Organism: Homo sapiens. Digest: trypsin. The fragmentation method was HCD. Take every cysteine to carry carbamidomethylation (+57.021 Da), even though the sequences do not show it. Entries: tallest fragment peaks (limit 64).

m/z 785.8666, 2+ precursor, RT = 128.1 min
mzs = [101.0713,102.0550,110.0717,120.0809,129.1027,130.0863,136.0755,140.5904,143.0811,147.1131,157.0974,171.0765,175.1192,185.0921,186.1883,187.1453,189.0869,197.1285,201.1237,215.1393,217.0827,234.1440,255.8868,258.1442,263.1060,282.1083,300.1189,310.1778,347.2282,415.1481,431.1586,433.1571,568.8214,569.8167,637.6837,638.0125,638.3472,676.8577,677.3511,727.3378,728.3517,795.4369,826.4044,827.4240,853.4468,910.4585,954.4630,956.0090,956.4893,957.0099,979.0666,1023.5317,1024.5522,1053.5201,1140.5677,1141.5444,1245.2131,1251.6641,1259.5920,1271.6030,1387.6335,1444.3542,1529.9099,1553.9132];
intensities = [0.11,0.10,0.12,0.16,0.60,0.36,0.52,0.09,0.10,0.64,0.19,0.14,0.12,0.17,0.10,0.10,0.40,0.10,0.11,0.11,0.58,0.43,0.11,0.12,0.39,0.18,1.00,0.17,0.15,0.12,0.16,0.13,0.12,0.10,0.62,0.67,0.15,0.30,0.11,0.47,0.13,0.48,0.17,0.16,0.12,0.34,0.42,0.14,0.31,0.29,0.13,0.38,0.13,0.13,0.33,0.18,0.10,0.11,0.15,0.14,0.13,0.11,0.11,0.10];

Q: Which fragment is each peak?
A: y1 at 147.11; y2 at 234.14; y3 at 347.23; y6 at 727.34; y7 at 826.40; y8 at 954.46; y9 at 1053.52; y10 at 1140.57; y11 at 1271.60; b2 at 185.09; b3 at 300.12; b4 at 431.16; y1-H2O at 129.10; y1-NH3 at 130.09; b3-H2O at 282.11; a2 at 157.10; imm(Q) at 101.07; imm(Y) at 136.08

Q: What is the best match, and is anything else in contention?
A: PSDMSVQVCGYISK [near certain]

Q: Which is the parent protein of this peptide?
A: DnaJ homolog subfamily C member 13 (DNAJC13, O75165), residues 1466 to 1479.

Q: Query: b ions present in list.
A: b2, b3 and b4.

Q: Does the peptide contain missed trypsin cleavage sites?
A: Missed cleavages: none.

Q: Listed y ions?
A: y1, y2, y3, y6, y7, y8, y9, y10 and y11.